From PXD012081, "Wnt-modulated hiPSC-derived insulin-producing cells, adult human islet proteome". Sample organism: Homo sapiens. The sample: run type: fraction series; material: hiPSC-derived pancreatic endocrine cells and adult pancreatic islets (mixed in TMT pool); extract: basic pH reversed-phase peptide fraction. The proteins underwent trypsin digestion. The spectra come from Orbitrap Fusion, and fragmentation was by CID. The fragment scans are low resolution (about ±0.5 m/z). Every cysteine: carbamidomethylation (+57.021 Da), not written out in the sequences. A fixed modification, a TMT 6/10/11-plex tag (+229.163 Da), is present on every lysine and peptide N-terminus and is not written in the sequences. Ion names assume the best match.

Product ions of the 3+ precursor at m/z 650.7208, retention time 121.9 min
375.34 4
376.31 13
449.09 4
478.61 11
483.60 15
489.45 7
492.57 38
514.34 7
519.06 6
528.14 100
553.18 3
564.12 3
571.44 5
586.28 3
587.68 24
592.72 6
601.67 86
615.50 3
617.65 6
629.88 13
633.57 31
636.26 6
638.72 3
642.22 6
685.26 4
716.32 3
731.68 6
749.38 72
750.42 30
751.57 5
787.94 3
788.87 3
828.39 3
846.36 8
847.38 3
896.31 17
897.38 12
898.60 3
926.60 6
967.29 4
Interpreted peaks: 376.31 [y1+] | 489.45 [y2+] | 492.57 [b7++] | 528.14 [b8++] | 587.68 [y8-H2O++ or y8-NH3++] | 601.67 [b9++] | 749.38 [y4+] | 750.42 [y4+ isotope] | 787.94 [b12++] | 828.39 [b6-H2O+] | 846.36 [b6+] | 847.38 [b6+ isotope] | 896.31 [y5+] | 897.38 [y5+ isotope]
Putative IDs: {"TILTTSHAFPYIK": "very strong"}
Chemical formula: C87[13C]8H150N18[15N]2O23
Calculated monoisotopic mass: 1949.1392 Da
Matched intensity: 71%
Backbone bonds with an ion: 6 of 12
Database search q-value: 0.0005
Source protein: Dedicator of cytokinesis protein 7 (DOCK7, Q96N67)
Location: 1965-1977
Observed mass: 1949.141 Da
Residues whose order the peaks leave open: T1-S6, P10-Y11